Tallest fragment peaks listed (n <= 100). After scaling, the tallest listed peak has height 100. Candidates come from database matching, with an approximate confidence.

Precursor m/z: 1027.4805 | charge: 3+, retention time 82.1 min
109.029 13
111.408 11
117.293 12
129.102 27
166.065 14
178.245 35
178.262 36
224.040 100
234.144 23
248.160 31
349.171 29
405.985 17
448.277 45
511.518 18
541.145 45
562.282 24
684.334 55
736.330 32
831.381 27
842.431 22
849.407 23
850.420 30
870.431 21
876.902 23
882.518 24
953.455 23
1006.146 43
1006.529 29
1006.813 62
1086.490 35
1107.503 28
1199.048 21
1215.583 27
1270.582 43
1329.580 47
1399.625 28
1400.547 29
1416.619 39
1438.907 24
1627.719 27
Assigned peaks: no ion series assigned
Candidates, best first: no peptide assigned

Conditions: Yeast (Saccharomyces cerevisiae) strains expressing HA-tagged Tom40 or a Tom40-18 variant were compared with a pdr5-deletion strain carrying the empty p426-ADH vector, four replicates each. The design likely probes proteins associated with the mitochondrial outer membrane translocase Tom40. Recorded for this sample: organism: Saccharomyces cerevisiae. Enzymatic digestion was performed using trypsin. For these spectra the fragmentation method was HCD.